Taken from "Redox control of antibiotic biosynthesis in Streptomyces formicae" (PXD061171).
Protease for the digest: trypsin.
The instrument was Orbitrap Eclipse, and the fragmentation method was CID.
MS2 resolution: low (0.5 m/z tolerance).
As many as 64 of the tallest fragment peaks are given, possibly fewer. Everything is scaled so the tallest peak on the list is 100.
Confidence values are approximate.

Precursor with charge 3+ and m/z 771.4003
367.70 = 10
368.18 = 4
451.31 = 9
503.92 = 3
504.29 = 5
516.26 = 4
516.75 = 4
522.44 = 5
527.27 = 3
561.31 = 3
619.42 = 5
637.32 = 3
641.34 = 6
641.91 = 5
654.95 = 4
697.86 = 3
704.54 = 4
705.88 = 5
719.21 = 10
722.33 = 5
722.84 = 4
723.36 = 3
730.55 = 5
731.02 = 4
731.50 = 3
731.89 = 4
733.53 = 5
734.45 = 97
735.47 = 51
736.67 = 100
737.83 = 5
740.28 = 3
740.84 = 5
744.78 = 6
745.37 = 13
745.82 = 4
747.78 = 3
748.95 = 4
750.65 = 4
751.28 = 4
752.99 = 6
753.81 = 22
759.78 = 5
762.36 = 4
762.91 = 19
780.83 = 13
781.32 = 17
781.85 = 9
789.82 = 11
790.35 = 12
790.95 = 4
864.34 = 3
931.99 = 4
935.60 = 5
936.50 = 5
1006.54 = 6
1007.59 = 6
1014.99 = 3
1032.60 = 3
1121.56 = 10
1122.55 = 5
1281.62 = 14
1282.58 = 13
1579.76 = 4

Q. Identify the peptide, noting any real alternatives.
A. [TMTpro]-WQSGTAADC[Carbamidomethyl]PTVPDAK[TMTpro] [99%]

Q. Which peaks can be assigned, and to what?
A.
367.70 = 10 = y4^2
368.18 = 4 = ?
451.31 = 9 = y1
503.92 = 3 = ?
504.29 = 5 = ?
516.26 = 4 = ?
516.75 = 4 = ?
522.44 = 5 = y2
527.27 = 3 = ?
561.31 = 3 = b8^2
619.42 = 5 = ?
637.32 = 3 = y3
641.34 = 6 = b9^2
641.91 = 5 = ?
654.95 = 4 = ?
697.86 = 3 = ?
704.54 = 4 = ?
705.88 = 5 = ?
719.21 = 10 = ?
722.33 = 5 = ?
722.84 = 4 = ?
723.36 = 3 = ?
730.55 = 5 = ?
731.02 = 4 = ?
731.50 = 3 = ?
731.89 = 4 = ?
733.53 = 5 = ?
734.45 = 97 = y4
735.47 = 51 = y4 13C
736.67 = 100 = ?
737.83 = 5 = ?
740.28 = 3 = b11^2
740.84 = 5 = ?
744.78 = 6 = ?
745.37 = 13 = b4-H2O
745.82 = 4 = ?
747.78 = 3 = ?
748.95 = 4 = ?
750.65 = 4 = ?
751.28 = 4 = ?
752.99 = 6 = ?
753.81 = 22 = ?
759.78 = 5 = ?
762.36 = 4 = ?
762.91 = 19 = ?
780.83 = 13 = b12-H2O^2
781.32 = 17 = ?
781.85 = 9 = ?
789.82 = 11 = ?
790.35 = 12 = b12^2
790.95 = 4 = ?
864.34 = 3 = b5
931.99 = 4 = ?
935.60 = 5 = b6
936.50 = 5 = ?
1006.54 = 6 = b7
1007.59 = 6 = ?
1014.99 = 3 = ?
1032.60 = 3 = ?
1121.56 = 10 = b8
1122.55 = 5 = b8 13C
1281.62 = 14 = b9
1282.58 = 13 = b9 13C
1579.76 = 4 = ?

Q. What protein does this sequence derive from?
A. Aminopeptidase (KY5_1803c, A0A291Q4Z8), residues 284 to 299.

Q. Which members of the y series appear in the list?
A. y1, y2, y3 and y4.

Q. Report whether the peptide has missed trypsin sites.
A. No site was missed.

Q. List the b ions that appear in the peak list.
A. b5, b6, b7, b8, b9, b11 and b12.